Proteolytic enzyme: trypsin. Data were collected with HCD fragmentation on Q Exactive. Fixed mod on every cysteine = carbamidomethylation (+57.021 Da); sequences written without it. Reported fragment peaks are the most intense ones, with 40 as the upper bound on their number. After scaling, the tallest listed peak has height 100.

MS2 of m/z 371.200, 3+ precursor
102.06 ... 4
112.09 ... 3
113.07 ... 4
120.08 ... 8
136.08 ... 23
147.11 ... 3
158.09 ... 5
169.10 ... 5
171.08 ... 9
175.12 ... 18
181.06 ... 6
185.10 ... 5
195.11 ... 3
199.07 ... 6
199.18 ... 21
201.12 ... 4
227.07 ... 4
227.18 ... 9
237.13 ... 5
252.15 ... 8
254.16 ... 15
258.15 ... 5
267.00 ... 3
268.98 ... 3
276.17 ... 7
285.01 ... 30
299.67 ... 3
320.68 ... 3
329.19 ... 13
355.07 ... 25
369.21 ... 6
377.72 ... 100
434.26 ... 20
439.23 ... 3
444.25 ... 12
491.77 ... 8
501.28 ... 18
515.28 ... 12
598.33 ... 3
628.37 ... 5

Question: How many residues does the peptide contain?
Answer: It contains 9 residues.

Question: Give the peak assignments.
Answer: y1 at 175.12; y4 at 501.28; y5++ at 329.19; y6++ at 377.72; y6+++ at 252.15; y7++ at 434.26; y8++ at 491.77; y1-NH3 at 158.09; y5-NH3++ at 320.68; b2-H2O at 227.07; a1 at 102.06; internal PR at 254.16; imm R-NH3 at 112.09

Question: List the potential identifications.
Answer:
1. EDLPRPTQR (confidence 0.99)